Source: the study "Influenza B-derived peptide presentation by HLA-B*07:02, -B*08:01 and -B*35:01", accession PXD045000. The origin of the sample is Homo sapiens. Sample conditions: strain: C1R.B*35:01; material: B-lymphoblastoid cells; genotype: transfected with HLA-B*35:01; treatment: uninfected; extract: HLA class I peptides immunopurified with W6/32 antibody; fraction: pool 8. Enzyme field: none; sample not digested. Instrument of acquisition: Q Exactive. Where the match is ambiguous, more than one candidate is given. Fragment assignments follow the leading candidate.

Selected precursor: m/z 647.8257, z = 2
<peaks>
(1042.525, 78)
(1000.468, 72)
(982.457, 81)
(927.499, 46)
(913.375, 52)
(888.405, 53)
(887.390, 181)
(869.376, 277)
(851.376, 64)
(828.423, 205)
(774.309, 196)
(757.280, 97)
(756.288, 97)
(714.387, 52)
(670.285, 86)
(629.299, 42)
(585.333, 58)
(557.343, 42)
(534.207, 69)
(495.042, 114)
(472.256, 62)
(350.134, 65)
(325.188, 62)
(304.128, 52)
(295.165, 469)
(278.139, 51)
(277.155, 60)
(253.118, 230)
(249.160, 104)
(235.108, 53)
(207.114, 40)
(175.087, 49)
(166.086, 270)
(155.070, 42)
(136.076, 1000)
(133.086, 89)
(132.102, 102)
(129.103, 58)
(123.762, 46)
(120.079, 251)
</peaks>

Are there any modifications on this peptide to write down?
No, none.

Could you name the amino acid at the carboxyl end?
That is phenylalanine (F).

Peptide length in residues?
11 amino acid residues.

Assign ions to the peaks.
120.079  imm(F)
166.086  y1
235.108  y2-H2O
253.118  y2
325.188  int(PVQ)
350.134  y3-H2O
472.256  b4
557.343  a5
585.333  b5
714.387  b6
828.423  b7
927.499  b8
1042.525  b9

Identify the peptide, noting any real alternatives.
FPVQLENVDSF 99%

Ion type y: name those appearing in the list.
y1 and y2.